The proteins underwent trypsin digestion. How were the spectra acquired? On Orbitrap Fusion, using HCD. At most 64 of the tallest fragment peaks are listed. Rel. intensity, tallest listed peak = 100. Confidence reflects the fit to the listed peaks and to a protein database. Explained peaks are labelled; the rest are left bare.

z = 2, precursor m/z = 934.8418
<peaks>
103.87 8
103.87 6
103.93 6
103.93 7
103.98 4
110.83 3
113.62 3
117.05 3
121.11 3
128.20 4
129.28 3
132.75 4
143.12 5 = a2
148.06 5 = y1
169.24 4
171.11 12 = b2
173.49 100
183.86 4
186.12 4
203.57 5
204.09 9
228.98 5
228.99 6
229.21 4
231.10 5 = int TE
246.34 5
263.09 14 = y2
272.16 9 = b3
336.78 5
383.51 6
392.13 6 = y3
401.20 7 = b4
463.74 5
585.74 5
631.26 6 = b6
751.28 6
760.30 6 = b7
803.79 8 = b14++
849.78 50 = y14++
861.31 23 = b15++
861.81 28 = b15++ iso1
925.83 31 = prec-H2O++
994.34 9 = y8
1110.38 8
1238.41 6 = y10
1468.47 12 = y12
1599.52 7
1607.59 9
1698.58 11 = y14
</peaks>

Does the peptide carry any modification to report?
No, none.

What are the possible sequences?
1) AVTEDDEDEDDDKEDE, probability 99%